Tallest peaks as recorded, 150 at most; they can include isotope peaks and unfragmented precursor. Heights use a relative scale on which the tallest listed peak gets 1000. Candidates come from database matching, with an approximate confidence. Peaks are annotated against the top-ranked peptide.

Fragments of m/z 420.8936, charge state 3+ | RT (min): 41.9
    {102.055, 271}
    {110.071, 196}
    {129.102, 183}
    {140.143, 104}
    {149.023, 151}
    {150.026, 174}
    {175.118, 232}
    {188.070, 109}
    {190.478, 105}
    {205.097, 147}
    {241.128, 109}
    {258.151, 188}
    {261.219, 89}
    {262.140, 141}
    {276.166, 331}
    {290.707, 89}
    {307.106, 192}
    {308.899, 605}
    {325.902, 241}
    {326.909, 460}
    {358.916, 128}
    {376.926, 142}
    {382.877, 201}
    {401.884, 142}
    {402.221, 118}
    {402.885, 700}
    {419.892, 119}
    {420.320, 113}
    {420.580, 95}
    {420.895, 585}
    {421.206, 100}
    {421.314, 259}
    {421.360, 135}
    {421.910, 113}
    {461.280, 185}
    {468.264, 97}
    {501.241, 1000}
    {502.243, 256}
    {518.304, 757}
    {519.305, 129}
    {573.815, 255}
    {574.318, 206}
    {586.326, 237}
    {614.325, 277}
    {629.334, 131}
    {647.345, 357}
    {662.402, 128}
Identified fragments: 175.118 y1, 276.166 y2, 518.304 y3, 647.345 y4, 501.241 b4, 614.325 b5, 629.334 y4-H2O, 241.128 b2-NH3, 586.326 a5, 420.895 p^3, 102.055 imm(E), 502.243 b4 M+1, 519.305 y3 M+1
Top candidate: TRENLEK(+114.04)TR
Confidence: almost certain
PTMs: a diglycine remnant of ubiquitin on K7 | Explained intensity: 42% | Backbone bonds with an ion: 5 of 8 | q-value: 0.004 | Protein: Caveolae-associated protein 1 (CAVIN1, Q6NZI2) | Neutral mass: 1259.659 Da

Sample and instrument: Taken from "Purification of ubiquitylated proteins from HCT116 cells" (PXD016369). Sample from Homo sapiens. Recorded for this sample: strain: HCT116; material: cells; health: colon carcinoma; treatment: untreated; dose: 0 M; time: 0 min; extract: di-Gly peptide enrichment of TUBE-captured ubiquitylated proteins. Enzymatic digestion was performed using trypsin. Data acquired on Q Exactive.